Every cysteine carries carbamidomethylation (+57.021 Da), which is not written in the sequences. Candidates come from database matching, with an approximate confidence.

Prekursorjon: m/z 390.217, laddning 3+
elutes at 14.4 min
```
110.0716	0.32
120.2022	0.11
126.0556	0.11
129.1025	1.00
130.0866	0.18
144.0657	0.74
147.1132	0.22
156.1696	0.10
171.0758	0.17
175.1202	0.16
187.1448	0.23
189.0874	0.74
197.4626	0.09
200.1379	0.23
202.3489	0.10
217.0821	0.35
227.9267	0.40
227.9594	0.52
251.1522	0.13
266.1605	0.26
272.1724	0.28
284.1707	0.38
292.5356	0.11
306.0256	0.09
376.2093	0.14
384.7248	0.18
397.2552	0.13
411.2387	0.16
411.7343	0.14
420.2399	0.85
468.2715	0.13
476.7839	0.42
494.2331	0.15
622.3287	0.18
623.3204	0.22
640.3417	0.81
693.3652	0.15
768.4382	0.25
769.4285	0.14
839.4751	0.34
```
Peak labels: 147.1132 -> y1 +K, 284.1707 -> y2 +H, 397.2552 -> y3 +L, 640.3417 -> y5 +NE, 768.4382 -> y6 +K, 384.7248 -> y6(2+), 839.4751 -> y7 +A, 420.2399 -> y7(2+), 476.7839 -> y8(2+) +I, 217.0821 -> b2 +DT, 129.1025 -> y1-18, 130.0866 -> y1-17, 266.1605 -> y2-18, 622.3287 -> y5-18, 623.3204 -> y5-17, 376.2093 -> y6-17(2+), 411.2387 -> y7-18(2+), 468.2715 -> y8-17(2+), 189.0874 -> a2, 200.1379 -> AK internal, 251.1522 -> LH internal, 494.2331 -> NELH internal, 110.0716 -> H immonium
Candidate: DTIAKNELHK, very strong, 99%
Modified residues: none; Theoretical neutral mass: 1167.6248 Da; Bond coverage: 7 of 9; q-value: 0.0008; Observed mass: 1167.629 Da; Termini: one end was not made by the enzyme

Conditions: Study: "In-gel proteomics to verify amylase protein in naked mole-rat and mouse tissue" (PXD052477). Organisms in this study: Mus musculus and Heterocephalus glaber. Conditions of this sample: extract: in-gel tryptic digest. Enzyme: trypsin. Precursors were fragmented using HCD; instrument: Orbitrap Exploris 480.